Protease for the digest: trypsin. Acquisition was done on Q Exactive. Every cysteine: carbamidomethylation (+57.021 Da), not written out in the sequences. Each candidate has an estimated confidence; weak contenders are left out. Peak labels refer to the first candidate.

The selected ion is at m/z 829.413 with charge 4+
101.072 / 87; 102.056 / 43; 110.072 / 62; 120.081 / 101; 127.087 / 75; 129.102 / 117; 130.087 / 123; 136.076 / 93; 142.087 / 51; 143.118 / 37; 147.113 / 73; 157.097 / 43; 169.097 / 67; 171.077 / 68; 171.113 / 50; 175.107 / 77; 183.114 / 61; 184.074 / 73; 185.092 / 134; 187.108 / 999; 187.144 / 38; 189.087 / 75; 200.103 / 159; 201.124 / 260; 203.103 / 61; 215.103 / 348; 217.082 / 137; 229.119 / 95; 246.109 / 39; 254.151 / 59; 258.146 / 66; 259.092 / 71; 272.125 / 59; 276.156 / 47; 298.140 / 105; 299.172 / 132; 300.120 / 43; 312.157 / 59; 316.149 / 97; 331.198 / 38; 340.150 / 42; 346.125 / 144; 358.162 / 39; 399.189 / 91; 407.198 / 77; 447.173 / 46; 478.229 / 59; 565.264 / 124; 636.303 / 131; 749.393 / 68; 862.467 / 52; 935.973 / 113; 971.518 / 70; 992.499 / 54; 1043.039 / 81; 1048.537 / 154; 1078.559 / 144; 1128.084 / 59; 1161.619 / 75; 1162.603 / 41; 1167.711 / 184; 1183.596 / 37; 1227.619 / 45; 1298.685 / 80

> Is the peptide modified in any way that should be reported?
No, none.

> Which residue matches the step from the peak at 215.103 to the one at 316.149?
Between the peaks lies a gap of 101.046, matching threonine (T), for which the residue mass is 101.048.

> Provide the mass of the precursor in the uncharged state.
3313.623 Da [(m/z − 1.00728) × 4].

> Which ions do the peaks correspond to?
[(147.113, "y1"), (276.156, "y2"), (407.198, "y3"), (478.229, "y4"), (565.264, "y5"), (636.303, "y6"), (749.393, "y7"), (862.467, "y8"), (1048.537, "y10"), (1161.619, "y11"), (1298.685, "y12"), (935.973, "y18 2+"), (992.499, "y19 2+"), (1043.039, "y20 2+"), (1078.559, "y21 2+"), (1128.084, "y22 2+"), (1227.619, "y24 2+"), (215.103, "b2"), (316.149, "b3"), (129.102, "y1-H2O"), (130.087, "y1-NH3"), (258.146, "y2-H2O"), (1183.596, "y23-NH3 2+"), (298.140, "b3-H2O"), (399.189, "b4-H2O"), (187.108, "a2"), (143.118, "VA-CO internal"), (171.077, "TS-H2O internal"), (171.113, "VA internal"), (175.107, "TT-CO internal"), (183.114, "VT-H2O internal"), (185.092, "TT-H2O internal"), (189.087, "TS internal"), (200.103, "AQ internal"), (201.124, "VT internal"), (203.103, "TT internal"), (217.082, "SE internal"), (229.119, "EV internal"), (259.092, "EE internal"), (299.172, "VAQ internal"), (340.150, "EEV-H2O internal"), (346.125, "SEE internal"), (358.162, "EEV internal"), (447.173, "TSEE internal"), (101.072, "Imm-Q"), (102.056, "Imm-E"), (110.072, "Imm-H")]

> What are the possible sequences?
DVTTSEEVAQVATISANGDKHIGELIASAMEK 99%

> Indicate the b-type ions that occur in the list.
b2 and b3.

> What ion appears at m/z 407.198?
At m/z 407.198 the ion is y3, which denotes the last 3 residues (MEK), charge 1+.

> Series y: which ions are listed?
y1, y2, y3, y4, y5, y6, y7, y8, y10, y11, y12, y18, y19, y20, y21, y22 and y24.

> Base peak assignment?
m/z 187.108, ion a2, the first 2 residues (DV), charge 1+, minus CO.